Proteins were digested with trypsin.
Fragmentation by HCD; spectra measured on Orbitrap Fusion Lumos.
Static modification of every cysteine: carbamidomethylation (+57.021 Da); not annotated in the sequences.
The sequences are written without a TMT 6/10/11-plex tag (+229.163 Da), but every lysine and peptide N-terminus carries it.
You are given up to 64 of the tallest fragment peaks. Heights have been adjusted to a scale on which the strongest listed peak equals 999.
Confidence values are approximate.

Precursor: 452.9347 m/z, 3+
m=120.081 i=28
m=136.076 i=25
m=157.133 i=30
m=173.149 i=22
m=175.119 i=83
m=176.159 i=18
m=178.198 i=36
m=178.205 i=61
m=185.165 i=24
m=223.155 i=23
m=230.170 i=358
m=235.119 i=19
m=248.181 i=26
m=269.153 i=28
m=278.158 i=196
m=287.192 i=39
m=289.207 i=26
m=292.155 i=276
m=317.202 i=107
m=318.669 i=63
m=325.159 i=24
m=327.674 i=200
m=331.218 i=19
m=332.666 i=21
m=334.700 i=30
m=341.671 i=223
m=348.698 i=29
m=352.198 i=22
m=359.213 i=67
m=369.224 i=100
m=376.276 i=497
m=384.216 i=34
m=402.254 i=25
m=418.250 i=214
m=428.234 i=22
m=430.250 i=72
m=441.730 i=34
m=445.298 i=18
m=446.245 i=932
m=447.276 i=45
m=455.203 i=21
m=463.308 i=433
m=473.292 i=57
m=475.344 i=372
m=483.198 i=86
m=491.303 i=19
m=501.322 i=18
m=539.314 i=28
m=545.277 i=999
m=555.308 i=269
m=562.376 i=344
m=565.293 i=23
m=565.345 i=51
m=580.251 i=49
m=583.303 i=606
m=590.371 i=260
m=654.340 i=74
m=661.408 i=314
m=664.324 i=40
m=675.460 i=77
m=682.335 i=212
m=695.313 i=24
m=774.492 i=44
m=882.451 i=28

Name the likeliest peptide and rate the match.
SEHLADVK (secure)

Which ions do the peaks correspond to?
376.28 y1, 475.34 y2, 590.37 y3, 661.41 y4, 774.49 y5, 317.20 b1, 446.25 b2, 583.30 b3, 292.16 b3^2+, 348.70 b4^2+, 384.22 b5^2+, 882.45 b6, 441.73 b6^2+, 447.28 y6-H2O^2+, 428.23 b2-H2O, 565.29 b3-H2O, 289.21 a1, 418.25 a2, 555.31 a3, 230.17 tag ion

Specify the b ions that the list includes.
b1, b2, b3, b4, b5 and b6.

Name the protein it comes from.
Interferon-induced very large GTPase 1 (Gvin1, Q80SU7), residues 378 to 385; it is shared, with other genes numbering 1.

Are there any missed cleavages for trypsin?
Count: 0.